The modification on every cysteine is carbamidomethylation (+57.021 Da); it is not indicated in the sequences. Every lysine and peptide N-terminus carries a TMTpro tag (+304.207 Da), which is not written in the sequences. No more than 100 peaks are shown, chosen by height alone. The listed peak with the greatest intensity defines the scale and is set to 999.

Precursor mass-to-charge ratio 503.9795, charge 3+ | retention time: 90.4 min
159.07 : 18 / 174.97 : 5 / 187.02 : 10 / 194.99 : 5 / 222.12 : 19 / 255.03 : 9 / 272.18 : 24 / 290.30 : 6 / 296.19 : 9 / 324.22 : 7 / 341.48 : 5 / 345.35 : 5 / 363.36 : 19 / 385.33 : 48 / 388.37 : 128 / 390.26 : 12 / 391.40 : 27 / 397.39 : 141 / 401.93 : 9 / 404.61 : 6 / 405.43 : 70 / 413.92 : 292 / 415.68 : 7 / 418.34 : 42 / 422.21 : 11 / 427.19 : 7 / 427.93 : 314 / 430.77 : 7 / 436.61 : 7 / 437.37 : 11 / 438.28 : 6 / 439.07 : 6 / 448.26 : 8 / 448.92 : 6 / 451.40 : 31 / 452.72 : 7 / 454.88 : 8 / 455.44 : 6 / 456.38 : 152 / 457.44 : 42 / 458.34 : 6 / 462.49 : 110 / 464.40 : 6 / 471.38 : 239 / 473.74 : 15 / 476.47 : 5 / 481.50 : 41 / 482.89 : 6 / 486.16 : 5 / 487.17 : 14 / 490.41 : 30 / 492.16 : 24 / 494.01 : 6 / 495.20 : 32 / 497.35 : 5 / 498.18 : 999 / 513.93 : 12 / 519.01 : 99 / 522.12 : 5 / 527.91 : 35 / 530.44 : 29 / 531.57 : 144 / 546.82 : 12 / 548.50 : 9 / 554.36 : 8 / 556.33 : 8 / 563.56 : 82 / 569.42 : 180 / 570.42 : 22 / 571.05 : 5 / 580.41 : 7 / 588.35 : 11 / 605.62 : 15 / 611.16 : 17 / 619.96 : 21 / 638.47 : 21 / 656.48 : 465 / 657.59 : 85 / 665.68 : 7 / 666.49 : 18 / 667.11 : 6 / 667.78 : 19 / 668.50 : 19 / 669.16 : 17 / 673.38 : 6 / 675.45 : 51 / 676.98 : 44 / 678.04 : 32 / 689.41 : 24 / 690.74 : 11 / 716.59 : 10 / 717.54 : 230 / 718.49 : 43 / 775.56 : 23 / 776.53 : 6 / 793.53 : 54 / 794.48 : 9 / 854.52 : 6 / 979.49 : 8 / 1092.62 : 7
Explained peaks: y2 +PR at 272.18, y3 +L at 385.33, y4 +A at 456.38, y5 +L at 569.42, y6 +S at 656.48, y7 +H at 793.53, y7^2+ at 397.39, y8^2+ +W at 490.41, b1 +I at 418.34, b2 +I at 531.57, b3 +W at 717.54, b4^2+ +H at 427.93, b5^2+ +S at 471.38, b6^2+ +L at 527.91, b7^2+ +A at 563.56, b8^2+ +L at 619.96, y6-18 at 638.47, y7-18 at 775.56, y7-18^2+ at 388.37, y8-18^2+ at 481.50, b5-18^2+ at 462.49, b6-18^2+ at 519.01, precursor-18^3+ at 498.18, y4 isotope at 457.44, y5 isotope at 570.42, y6 isotope at 657.59, b3 isotope at 718.49, y7-18 isotope at 776.53, y7 isotope at 794.48
Call: IIWHSLALPR
Match confidence: confident
Modifications: only the fixed ones
Formula: C66[13C]7H117N17[15N]2O15
Monoisotopic mass: 1508.9152 Da
Explained intensity: 76%
Protein: BBSome complex member BBS5 (Bbs5, Q9CZQ9)
Observed mass: 1508.917 Da

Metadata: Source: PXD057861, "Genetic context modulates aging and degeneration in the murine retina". Sample organism: Mus musculus. Sample details: material: retina; mixed conditions: nine mouse strains at 4, 12 and 18 months, both sexes, plus pooled carrier channel. The digest was prepared with trypsin. Precursors were fragmented using CID; instrument: Orbitrap Eclipse. Fragments were measured at unit resolution, so match them within 0.5 m/z.